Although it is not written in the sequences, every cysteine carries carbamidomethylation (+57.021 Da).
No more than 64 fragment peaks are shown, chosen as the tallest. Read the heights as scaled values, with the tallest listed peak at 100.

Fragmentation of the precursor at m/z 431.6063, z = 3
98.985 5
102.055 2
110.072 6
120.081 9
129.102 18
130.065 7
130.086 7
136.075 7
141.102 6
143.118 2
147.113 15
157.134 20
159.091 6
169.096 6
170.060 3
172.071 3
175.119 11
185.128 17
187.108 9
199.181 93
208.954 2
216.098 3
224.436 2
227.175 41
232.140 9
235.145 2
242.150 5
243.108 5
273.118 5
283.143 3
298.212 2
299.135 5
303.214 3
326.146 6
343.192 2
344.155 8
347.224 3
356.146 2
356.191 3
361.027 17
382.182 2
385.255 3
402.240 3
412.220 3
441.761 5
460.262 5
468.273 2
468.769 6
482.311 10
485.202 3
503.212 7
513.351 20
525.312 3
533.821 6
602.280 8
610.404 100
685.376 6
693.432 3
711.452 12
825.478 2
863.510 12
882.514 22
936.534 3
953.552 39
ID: ILIAGNTPPLRK
Conf.: confident, 99%
Lower-ranked matches: n/a
Theoretical neutral mass: 1291.7976 Da | Precursor error: -0.4 ppm | Share of listed intensity explained: 71% | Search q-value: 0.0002 | Source protein: Ribosomal protein eL8/eL30/eS12/Gadd45 domain-containing protein (BJF96_g7222, A0A2J8F5I0) | Organism: Verticillium dahliae | Order not shown by the fragments: G5-N6, P9-L10
Fragment ions: [(129.10, "y1-H2O"), (130.09, "y1-NH3"), (147.11, "y1"), (157.13, "internal IA-CO"), (172.07, "internal GN"), (185.13, "internal IA"), (199.18, "a2"), (216.10, "internal NT"), (227.18, "b2"), (242.15, "internal IAG"), (243.11, "internal AGN"), (273.12, "internal GNT"), (298.21, "internal LIA"), (303.21, "y2"), (344.16, "internal AGNT"), (347.22, "y6-H2O^2+"), (356.19, "internal IAGN"), (441.76, "y8^2+"), (468.27, "y9-H2O^2+"), (468.77, "y9-NH3^2+"), (513.35, "y4"), (525.31, "y10-NH3^2+"), (533.82, "y10^2+"), (610.40, "y5"), (711.45, "y6"), (882.51, "y8"), (936.53, "y9-NH3"), (953.55, "y9")]

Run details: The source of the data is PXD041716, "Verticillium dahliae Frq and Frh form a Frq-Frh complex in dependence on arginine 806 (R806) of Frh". In terms of species, the sample is from Verticillium dahliae JR2. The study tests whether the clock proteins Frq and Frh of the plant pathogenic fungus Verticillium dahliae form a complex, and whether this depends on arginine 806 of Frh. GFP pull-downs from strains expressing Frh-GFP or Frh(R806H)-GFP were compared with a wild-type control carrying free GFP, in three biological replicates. Recorded for this sample: strain: JR2; material: mycelium; medium: simulated xylem medium; time: 2 days; extract: GFP pull-down eluate. The proteins had been digested by trypsin. Instrument for these spectra: Q Exactive HF. The software merged each recognised isotope cluster into one peak at charge 1.